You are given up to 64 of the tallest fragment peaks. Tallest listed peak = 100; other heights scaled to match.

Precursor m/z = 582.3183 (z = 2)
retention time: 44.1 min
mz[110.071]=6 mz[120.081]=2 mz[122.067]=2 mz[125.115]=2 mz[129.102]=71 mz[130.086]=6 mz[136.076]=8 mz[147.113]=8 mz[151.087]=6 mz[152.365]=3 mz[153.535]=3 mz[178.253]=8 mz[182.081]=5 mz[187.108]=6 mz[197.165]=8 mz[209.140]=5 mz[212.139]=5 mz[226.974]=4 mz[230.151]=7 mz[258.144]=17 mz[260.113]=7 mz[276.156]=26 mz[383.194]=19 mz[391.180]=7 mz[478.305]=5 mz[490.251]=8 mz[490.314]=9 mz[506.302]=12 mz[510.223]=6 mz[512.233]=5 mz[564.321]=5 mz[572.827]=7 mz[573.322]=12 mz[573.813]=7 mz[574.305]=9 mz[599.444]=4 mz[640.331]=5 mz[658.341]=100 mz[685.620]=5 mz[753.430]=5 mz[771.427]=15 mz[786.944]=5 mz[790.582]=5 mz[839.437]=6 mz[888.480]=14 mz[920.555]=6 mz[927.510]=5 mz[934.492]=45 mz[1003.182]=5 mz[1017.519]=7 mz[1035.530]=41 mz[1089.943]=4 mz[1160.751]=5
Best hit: KTYLPAVDEK, probability 99%
Formula: C53H86N12O17
Calculated monoisotopic mass: 1162.6234 Da
Bond coverage: 8 of 9
Source protein: Apolipoprotein C-II (APOC2, P02655)
Position in protein: 61-70
Protein's organism: Homo sapiens
Precursor neutral mass: 1162.622 Da
Order not shown by the fragments: P5-A6
Peak annotations:
mz[110.071]=6(?) mz[120.081]=2(?) mz[122.067]=2(?) mz[125.115]=2(?) mz[129.102]=71(y1-H2O+) mz[130.086]=6(y1-NH3+) mz[136.076]=8(Y immonium) mz[147.113]=8(y1+) mz[151.087]=6(?) mz[152.365]=3(?) mz[153.535]=3(?) mz[178.253]=8(?) mz[182.081]=5(?) mz[187.108]=6(?) mz[197.165]=8(?) mz[209.140]=5(?) mz[212.139]=5(b2-H2O+) mz[226.974]=4(?) mz[230.151]=7(b2+) mz[258.144]=17(y2-H2O+) mz[260.113]=7(?) mz[276.156]=26(y2+) mz[383.194]=19(int(PAVD)) mz[391.180]=7(y3+) mz[478.305]=5(a4+) mz[490.251]=8(y4+) mz[490.314]=9(?) mz[506.302]=12(b4+) mz[510.223]=6(?) mz[512.233]=5(int(PAVDE)) mz[564.321]=5(?) mz[572.827]=7(?) mz[573.322]=12(precursor-H2O++) mz[573.813]=7(precursor-NH3++) mz[574.305]=9(?) mz[599.444]=4(?) mz[640.331]=5(y6-H2O+) mz[658.341]=100(y6+) mz[685.620]=5(?) mz[753.430]=5(?) mz[771.427]=15(y7+) mz[786.944]=5(?) mz[790.582]=5(?) mz[839.437]=6(?) mz[888.480]=14(b8+) mz[920.555]=6(?) mz[927.510]=5(?) mz[934.492]=45(y8+) mz[1003.182]=5(?) mz[1017.519]=7(b9+) mz[1035.530]=41(y9+) mz[1089.943]=4(?) mz[1160.751]=5(?)

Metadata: Biological source: Homo sapiens. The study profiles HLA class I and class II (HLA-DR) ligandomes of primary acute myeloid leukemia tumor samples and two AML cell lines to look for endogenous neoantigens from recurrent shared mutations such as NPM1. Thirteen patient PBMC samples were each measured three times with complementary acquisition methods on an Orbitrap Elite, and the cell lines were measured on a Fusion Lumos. The sample: clinical group: acute myeloid leukemia; extract: HLA-bound peptides (immunoprecipitation). The samples were not digested with a protease. Precursor fragmentation: HCD.